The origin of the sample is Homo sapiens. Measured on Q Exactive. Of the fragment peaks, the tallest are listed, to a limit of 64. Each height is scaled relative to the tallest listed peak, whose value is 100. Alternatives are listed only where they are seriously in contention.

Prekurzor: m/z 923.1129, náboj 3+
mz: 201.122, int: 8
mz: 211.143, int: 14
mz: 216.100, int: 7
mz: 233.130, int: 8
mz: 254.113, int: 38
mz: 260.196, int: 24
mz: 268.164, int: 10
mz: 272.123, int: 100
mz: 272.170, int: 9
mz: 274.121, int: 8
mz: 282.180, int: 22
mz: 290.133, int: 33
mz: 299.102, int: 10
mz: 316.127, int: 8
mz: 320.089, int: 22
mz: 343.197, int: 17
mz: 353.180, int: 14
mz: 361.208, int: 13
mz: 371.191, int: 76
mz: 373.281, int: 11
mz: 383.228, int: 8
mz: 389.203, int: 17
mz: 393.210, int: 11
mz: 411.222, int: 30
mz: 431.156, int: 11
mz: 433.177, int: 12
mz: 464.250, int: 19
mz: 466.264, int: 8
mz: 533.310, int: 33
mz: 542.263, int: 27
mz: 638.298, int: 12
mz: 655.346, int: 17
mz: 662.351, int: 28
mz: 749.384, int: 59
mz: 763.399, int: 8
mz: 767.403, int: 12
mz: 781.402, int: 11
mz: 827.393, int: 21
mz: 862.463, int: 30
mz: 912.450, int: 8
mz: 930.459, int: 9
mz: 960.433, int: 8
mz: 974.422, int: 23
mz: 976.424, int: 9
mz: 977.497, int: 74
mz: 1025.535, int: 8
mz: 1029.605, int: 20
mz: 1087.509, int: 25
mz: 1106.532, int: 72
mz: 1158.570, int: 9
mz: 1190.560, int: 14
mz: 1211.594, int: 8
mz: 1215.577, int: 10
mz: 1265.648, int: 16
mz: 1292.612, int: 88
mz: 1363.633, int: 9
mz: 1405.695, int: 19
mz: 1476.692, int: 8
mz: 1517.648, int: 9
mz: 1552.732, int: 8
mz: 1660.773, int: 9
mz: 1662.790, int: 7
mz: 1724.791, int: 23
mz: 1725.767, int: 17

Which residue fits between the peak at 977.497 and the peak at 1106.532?
The residue matching the gap of 129.035 is glutamate (E), residue mass 129.043.

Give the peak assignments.
260.196: y2 +IK, 373.281: y3 +L, 533.310: y4 +C[+57.0215], 662.351: y5 +E, 749.384: y6 +S, 862.463: y7 +L, 977.497: y8 +D, 1106.532: y9 +E, 1292.612: y10 +W, 1405.695: y11 +I, 1552.732: y12 +M[+15.9949], 1724.791: y14 +GD, 290.133: b3 +TST, 389.203: b4 +V, 930.459: b9, 1215.577: b12 +LGD, 638.298: y10-NH3^2, 1660.773: y14-CH4SO, 272.123: b3-H2O, 371.191: b4-H2O, 781.402: b8-H2O, 912.450: b9-H2O, 1025.535: b10-H2O, 361.208: a4, 201.122: int TV, 211.143: int PL, 274.121: int C[+57.0215]L, 282.180: int PLA, 316.127: int WE, 320.089: int GDM[+15.9949], 411.222: int PLAE, 431.156: int WED, 433.177: int LGDM[+15.9949], 542.263: int PLAEM, 655.346: int PLAEML, 1725.767: y14 13C

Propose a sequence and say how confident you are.
  TSTVPLAEMLGDM[+15.9949]IWEDLSEC[+57.0215]LIK (confident)